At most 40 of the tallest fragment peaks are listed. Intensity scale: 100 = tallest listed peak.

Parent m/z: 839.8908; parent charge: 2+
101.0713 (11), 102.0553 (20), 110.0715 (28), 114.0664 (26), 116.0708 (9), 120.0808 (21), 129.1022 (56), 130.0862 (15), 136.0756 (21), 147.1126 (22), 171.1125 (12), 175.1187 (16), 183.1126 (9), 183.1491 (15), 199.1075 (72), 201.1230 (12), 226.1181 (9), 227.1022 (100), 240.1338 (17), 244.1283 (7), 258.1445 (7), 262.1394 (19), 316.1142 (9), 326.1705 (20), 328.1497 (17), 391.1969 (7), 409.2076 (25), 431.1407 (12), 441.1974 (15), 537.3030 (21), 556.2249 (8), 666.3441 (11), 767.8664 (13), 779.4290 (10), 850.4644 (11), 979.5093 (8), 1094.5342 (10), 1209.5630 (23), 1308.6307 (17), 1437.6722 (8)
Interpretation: [Carbamyl]-TPEVDDEALEKFDK
Match confidence: 0.90
PTMs: carbamylation on the N-terminus | Formula: C72H111N17O29 | Share of listed intensity explained: 50% | Backbone bonds with an ion: 13 of 13 | Source protein: Beta-lactoglobulin (LGB, P02754) | Taxon: Bos taurus | Measured neutral mass: 1677.767 Da | Stretches of unproven order: none
Assignments: y(1) 147.1126, y(2) 262.1394, y(3) 409.2076, y(4) 537.3030, y(5) 666.3441, y(6) 779.4290, y(7) 850.4644, y(8) 979.5093, y(9) 1094.5342, y(10) 1209.5630, y(11) 1308.6307, y(12) 1437.6722, y(13)(2+) 767.8664, y(1)-H2O 129.1022, y(1)-NH3 130.0862, y(2)-H2O 244.1283, y(3)-H2O 391.1969, DEA internal 316.1142, PEV internal 326.1705, DDEA internal 431.1407, PEVD internal 441.1974, PEVDD internal 556.2249, imm E 102.0553, imm F 120.0808

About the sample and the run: The biological material was derived from Rattus norvegicus. Sample details: method: nanoLC-MS/MS, data-dependent acquisition, label-free. The enzyme used for digestion was trypsin.